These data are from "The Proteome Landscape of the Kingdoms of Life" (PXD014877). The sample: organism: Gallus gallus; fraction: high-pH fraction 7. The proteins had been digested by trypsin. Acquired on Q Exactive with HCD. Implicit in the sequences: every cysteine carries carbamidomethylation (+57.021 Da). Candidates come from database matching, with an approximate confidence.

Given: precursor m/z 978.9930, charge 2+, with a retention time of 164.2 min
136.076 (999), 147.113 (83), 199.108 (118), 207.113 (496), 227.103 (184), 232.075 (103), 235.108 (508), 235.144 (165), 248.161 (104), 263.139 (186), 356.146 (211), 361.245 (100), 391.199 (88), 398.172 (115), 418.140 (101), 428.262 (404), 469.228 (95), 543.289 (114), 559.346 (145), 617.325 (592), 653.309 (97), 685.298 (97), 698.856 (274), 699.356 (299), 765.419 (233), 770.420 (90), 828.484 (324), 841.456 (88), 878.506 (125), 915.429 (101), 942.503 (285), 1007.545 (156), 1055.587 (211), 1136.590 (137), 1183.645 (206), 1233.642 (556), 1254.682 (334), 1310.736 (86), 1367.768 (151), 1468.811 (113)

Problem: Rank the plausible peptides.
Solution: {"ACADATLAQITANIDPVGR": 0.99}

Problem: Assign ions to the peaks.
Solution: y4 at 428.262, y12 at 1254.682, y9 at 942.503, y10 at 1055.587, y11 at 1183.645, y13 at 1367.768, y5 at 543.289, y14 at 1468.811, b2 at 232.075, b4 at 418.140, b7-H2O at 685.298, y7 at 770.420, y8 at 841.456
Probably co-isolated: YVLASQEHSGEIATVTIDQPVHIIPASVQPATPTTIK/4 at m/z 978.78, with y1 at 147.113, b2 at 263.139, y3 at 361.245, y5 at 559.346, y8 at 828.484, y13 at 1310.736